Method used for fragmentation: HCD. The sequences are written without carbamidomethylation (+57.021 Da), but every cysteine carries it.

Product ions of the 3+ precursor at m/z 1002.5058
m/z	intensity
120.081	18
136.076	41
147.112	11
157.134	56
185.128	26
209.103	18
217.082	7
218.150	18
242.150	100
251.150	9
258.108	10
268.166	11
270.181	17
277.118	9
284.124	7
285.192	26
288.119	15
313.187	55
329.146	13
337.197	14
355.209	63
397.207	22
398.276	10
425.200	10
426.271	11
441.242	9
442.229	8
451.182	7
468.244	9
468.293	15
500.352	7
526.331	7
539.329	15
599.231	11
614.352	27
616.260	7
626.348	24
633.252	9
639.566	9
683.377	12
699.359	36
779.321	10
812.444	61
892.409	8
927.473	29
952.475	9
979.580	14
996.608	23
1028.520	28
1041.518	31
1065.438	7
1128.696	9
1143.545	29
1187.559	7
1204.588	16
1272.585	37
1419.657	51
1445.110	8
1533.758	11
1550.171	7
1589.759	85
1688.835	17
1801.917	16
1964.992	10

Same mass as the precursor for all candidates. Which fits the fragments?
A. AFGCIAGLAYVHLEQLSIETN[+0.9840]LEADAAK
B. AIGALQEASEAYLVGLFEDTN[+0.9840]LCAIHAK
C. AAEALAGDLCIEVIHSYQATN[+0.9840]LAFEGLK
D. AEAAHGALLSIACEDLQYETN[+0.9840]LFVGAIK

B

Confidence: 0.99
Fragment ions: 120.081 is immonium F | 136.076 is immonium Y | 147.112 is y(1) | 157.134 is a(2) | 185.128 is b(2) | 209.103 is int HA | 217.082 is int SE | 218.150 is y(2) | 242.150 is b(3) | 251.150 is int IH | 258.108 is int QE | 270.181 is int LVG | 277.118 is int FE | 285.192 is a(4) | 288.119 is int EAS | 313.187 is b(4) | 329.146 is int QEA | 337.197 is y(3)-18 | 355.209 is y(3) | 398.276 is a(5) | 426.271 is b(5) | 442.229 is int ALQE | 451.182 is int SEAY | 468.293 is y(4) | 539.329 is y(5) | 683.377 is b(7) | 699.359 is y(6) | 812.444 is y(7) | 927.473 is y(8) | 952.475 is b(10)-18 | 1028.520 is y(9) | 1041.518 is b(11) | 1143.545 is y(10) | 1187.559 is b(12)-17 | 1204.588 is b(12) | 1272.585 is y(11) | 1419.657 is y(12) | 1589.759 is y(14) | 1688.835 is y(15) | 1801.917 is y(16) | 1964.992 is y(17)